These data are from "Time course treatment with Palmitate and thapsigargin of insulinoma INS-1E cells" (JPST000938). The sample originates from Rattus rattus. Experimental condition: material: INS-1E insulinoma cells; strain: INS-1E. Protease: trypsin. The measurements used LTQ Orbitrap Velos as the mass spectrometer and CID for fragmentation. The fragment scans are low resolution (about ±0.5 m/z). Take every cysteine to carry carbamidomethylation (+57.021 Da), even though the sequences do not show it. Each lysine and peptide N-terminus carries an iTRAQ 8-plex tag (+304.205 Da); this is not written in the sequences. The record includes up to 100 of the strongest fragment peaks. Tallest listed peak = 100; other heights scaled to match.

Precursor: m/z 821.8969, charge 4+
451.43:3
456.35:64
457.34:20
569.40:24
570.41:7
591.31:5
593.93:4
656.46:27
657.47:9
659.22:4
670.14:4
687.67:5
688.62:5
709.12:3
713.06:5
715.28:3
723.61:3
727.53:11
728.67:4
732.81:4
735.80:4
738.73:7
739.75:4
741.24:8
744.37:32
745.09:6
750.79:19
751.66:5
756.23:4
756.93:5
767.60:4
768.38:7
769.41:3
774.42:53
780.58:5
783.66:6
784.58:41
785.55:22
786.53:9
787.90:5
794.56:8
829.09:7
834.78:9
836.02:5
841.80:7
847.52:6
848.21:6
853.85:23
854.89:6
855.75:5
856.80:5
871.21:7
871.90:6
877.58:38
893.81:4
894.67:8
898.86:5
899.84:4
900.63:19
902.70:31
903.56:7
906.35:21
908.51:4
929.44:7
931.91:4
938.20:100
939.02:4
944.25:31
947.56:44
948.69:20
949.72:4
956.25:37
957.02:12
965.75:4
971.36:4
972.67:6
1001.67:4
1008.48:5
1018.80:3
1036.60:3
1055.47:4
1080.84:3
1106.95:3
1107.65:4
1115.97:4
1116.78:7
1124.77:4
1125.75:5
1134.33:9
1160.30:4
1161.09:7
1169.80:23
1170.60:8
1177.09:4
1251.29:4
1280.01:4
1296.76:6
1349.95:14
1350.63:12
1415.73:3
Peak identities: 456.35 y4, 457.34 y4 iso1, 569.40 y5, 570.41 y5 iso1, 656.46 y6, 657.47 y6 iso1, 727.53 y7, 728.67 y7 iso1, 741.24 b10 2+, 784.58 y8, 785.55 y8 iso1, 902.70 y18 2+, 947.56 y9, 948.69 y9 iso1, 956.25 b14 2+, 1134.33 b18 2+, 1169.80 b19 2+
Possible identities:
1) ETEAH[+15.9949]VCFEGLDSDPTGTAYGASIPLAR (confidence 45%)
Observed mass: 3283.558 Da